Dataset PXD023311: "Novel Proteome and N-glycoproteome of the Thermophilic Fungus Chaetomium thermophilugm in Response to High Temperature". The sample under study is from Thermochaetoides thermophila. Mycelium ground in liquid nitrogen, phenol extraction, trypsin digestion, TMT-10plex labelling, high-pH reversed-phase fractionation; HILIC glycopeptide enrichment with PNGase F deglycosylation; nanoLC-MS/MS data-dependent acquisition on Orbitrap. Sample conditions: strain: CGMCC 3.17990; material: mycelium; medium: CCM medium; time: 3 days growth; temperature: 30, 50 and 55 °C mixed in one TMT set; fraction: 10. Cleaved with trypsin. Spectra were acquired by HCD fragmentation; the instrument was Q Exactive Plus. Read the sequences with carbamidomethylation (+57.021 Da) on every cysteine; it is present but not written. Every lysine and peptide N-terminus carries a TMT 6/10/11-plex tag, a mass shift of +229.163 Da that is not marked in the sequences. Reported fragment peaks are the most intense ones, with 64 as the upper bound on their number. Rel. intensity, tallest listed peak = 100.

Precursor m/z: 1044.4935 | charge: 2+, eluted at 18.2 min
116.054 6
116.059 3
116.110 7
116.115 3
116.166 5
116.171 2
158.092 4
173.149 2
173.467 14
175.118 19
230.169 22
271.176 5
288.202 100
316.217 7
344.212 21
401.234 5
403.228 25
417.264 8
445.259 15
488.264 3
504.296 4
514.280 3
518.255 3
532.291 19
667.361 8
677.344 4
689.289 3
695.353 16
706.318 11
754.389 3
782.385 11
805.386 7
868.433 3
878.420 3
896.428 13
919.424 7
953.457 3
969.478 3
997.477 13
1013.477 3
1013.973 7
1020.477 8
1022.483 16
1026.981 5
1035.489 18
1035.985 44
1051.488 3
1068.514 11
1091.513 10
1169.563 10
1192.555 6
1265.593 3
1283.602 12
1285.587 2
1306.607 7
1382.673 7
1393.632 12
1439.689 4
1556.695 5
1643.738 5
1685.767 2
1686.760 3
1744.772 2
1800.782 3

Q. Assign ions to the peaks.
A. 175.118 = y1 | 288.202 = y2 | 403.228 = y3 | 518.255 = y4 | 706.318 = y6 | 805.386 = y7 | 919.424 = y8 | 1020.477 = y9 | 1091.513 = y10 | 1192.555 = y11 | 1306.607 = y12 | 1393.632 = y13 | 1556.695 = y14 | 1643.738 = y15 | 1744.772 = y16 | 344.212 = b1 | 445.259 = b2 | 532.291 = b3 | 695.353 = b4 | 782.385 = b5 | 896.428 = b6 | 997.477 = b7 | 1068.514 = b8 | 1169.563 = b9 | 1283.602 = b10 | 1382.673 = b11 | 1439.689 = b12 | 1685.767 = b14 | 1800.782 = b15 | 158.092 = y1-NH3 | 271.176 = y2-NH3 | 689.289 = y6-NH3 | 514.280 = b3-H2O | 677.344 = b4-H2O | 878.420 = b6-H2O | 1051.488 = b8-NH3 | 1265.593 = b10-H2O | 316.217 = a1 | 417.264 = a2 | 504.296 = a3 | 667.361 = a4 | 754.389 = a5 | 868.433 = a6 | 969.478 = a7 | 1035.489 = precursor-H2O 2+ | 1035.985 = precursor-NH3 2+ | 230.169 = whole tag | 1686.760 = b14 iso1

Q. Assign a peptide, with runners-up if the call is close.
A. NTSYSNTATNVGMDDLR
Certainty: 99%

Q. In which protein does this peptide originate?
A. MIF4G domain-containing protein (CTHT_0071550, G0SFP0, Chaetomium thermophilum), residues 1485 to 1501.

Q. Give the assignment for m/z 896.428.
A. At m/z 896.428 the ion is b6, which denotes the first 6 residues (NTSYSN), charge 1+.